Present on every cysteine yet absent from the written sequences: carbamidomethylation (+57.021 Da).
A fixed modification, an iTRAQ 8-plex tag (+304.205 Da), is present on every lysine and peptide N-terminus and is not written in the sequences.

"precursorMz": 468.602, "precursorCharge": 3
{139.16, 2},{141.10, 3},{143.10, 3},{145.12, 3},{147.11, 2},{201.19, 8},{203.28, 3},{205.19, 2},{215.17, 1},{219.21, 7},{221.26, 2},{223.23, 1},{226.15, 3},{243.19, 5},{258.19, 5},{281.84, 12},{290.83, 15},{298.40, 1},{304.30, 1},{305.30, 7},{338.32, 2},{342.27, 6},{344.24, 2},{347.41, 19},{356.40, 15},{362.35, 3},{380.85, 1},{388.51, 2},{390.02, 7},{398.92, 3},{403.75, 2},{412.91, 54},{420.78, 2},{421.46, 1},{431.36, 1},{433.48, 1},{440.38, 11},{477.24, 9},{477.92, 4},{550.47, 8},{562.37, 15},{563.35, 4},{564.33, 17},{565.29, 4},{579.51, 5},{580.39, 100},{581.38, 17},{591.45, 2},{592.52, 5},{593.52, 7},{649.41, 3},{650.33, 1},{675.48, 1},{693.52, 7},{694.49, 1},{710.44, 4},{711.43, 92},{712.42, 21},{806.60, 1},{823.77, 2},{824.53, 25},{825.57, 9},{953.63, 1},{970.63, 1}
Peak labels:
  290.83 y2^2
  347.41 y3^2 or b4-18^2
  356.40 b4^2
  362.35 b1
  412.91 b5^2
  477.24 b6^2
  562.37 y2-18
  564.33 b3
  565.29 b3 isotope
  580.39 y2
  581.38 y2 isotope
  693.52 y3
  694.49 y3 isotope
  711.43 b4
  712.42 b4 isotope
  824.53 b5
  825.57 b5 isotope
Call: GSDFLEK 90%
Chemical formula: C49[13C]14H102N14[15N]2O19
Matched intensity: 72%
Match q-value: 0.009
Protein: Acyl-coenzyme A diphosphatase NUDT19 (Nudt19, Q6AYD9)
Residues whose order the peaks leave open: S2-D3

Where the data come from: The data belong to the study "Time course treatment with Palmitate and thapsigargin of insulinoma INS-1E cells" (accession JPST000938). Taxon: Rattus rattus. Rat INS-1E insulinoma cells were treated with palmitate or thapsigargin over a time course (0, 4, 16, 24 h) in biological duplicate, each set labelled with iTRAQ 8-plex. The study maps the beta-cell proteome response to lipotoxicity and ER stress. The sample: material: INS-1E insulinoma cells; strain: INS-1E. The enzyme used for digestion was trypsin. The spectra come from LTQ Orbitrap Velos, and fragmentation was by CID. Fragment masses are of low resolution, good to about 0.5 m/z.